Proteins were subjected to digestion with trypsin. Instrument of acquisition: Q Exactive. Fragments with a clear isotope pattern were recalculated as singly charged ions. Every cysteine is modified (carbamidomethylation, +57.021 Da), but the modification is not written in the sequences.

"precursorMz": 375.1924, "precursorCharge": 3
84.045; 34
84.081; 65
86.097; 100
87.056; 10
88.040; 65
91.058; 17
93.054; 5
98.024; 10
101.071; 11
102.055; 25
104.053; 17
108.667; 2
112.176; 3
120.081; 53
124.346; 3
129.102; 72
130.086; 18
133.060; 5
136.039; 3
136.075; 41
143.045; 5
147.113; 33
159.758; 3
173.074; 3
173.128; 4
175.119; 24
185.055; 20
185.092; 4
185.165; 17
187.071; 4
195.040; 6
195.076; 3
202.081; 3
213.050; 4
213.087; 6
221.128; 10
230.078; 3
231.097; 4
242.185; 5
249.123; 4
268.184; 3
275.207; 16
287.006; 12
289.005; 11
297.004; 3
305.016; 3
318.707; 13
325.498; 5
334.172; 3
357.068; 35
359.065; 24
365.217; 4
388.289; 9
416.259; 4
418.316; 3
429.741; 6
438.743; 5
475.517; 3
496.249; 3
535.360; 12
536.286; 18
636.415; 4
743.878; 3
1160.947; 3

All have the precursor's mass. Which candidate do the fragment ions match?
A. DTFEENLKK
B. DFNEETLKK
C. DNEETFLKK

Best fit: C
Count the b and y ions that match: 3 for A, 3 for B and 8 for C.

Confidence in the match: 99%
Fragment matches:
- imm(E-H2O), 84.045
- imm(K-NH3), 84.081
- imm(L/I), 86.097
- imm(N), 87.056
- a(1), 88.040
- imm(E), 102.055
- imm(F), 120.081
- y(1)-H2O, 129.102
- y(1)-NH3, 130.086
- y(1), 147.113
- a(2), 202.081
- b(2)-NH3, 213.050
- b(2), 230.078
- y(4) 2+, 268.184
- y(2), 275.207
- y(5) 2+, 318.707
- y(3), 388.289
- y(7)-H2O 2+, 438.743
- y(4), 535.360
- y(5), 636.415